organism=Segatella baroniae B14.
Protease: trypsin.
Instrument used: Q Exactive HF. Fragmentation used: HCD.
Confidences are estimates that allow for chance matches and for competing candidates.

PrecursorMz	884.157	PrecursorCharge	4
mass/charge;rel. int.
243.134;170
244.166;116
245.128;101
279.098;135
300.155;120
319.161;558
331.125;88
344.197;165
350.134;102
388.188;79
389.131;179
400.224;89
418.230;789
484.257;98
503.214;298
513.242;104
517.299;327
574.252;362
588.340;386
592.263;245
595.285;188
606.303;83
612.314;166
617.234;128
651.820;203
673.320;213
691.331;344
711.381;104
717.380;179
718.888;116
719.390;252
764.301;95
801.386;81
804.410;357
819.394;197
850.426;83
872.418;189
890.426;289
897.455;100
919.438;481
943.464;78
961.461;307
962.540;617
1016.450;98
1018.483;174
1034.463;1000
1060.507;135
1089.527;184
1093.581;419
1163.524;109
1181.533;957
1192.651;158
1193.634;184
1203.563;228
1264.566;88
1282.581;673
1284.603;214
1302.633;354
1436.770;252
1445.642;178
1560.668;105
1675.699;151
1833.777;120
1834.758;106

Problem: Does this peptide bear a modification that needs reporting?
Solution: No, none to report.

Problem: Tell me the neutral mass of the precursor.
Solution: Take the m/z, subtract 1.00728, multiply what remains by 4, and you get 3532.599 Da.

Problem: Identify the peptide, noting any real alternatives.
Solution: ELYDAVQAAGANVLEGVSADDYTFDDSEAVVDGK
Posterior probability: 0.99
Other candidates: none found

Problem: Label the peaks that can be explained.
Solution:
| m/z | ion |
|---|---|
| 243.13 | b2 |
| 279.10 | int(YD) |
| 300.16 | int(LEG) |
| 319.16 | y3 |
| 350.13 | int(YDA) |
| 388.19 | b3-H2O |
| 389.13 | int(SADD) |
| 400.22 | y4-H2O |
| 418.23 | y4 |
| 503.21 | b4-H2O |
| 517.30 | y5 |
| 574.25 | b5-H2O |
| 588.34 | y6 |
| 592.26 | b5 |
| 673.32 | b6-H2O |
| 691.33 | b6 |
| 717.38 | y7 |
| 801.39 | b7-H2O |
| 804.41 | y8 |
| 819.39 | b7 |
| 872.42 | b8-H2O |
| 890.43 | b8 |
| 919.44 | y9 |
| 961.46 | b9 |
| 1016.45 | y10-H2O |
| 1018.48 | b10 |
| 1034.46 | y10 |
| 1089.53 | b11 |
| 1163.52 | y11-H2O |
| 1181.53 | y11 |
| 1203.56 | b12 |
| 1264.57 | y12-H2O |
| 1282.58 | y12 |
| 1302.63 | b13 |
| 1445.64 | y13 |
| 1560.67 | y14 |
| 1675.70 | y15 |
| 1833.78 | y17 |
Probably co-isolated: SNEPFVMPYMTIIPK [z=2] - y2 244.17, b3 331.13, y8 962.54, y9 1093.58, y10 1192.65, y12 1436.77